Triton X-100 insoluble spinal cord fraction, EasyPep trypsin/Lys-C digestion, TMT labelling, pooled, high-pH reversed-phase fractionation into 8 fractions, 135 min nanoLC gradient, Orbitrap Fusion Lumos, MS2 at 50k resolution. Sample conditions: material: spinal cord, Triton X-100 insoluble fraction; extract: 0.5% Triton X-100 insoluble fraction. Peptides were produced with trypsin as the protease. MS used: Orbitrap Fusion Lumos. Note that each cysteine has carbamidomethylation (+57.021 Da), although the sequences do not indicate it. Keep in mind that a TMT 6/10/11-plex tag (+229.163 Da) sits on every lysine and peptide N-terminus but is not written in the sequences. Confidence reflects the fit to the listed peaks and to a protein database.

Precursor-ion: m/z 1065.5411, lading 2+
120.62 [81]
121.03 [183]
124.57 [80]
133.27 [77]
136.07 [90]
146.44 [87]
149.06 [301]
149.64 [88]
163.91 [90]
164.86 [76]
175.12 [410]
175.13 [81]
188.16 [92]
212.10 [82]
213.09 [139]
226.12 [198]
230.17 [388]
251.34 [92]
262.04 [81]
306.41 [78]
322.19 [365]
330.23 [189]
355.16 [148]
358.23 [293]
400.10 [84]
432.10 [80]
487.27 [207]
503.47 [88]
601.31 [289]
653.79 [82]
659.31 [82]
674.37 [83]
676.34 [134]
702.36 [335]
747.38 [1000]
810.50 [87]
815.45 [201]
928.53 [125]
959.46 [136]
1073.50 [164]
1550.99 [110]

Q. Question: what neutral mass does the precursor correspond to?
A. (m/z − 1.00728) × 2 = 2129.068 Da.

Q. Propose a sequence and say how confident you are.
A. QENTIIENPDAPQEFR (confidence 99%)

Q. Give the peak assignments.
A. 747.38 -> y6 | 175.12 -> y1 | 230.17 -> intact tag | 322.19 -> y2 | 702.36 -> b4 | 358.23 -> b1 | 601.31 -> b3 | 487.27 -> b2 | 815.45 -> b5 | 226.12 -> int. PQ | 330.23 -> a1 | 1073.50 -> y9 | 355.16 -> int. PQE | 213.09 -> int. PD | 959.46 -> y8 | 676.34 -> y5 | 928.53 -> b6 | 674.37 -> a4 | 212.10 -> int. NP | 659.31 -> y5-NH3

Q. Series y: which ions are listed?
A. y1, y2, y5, y6, y8 and y9.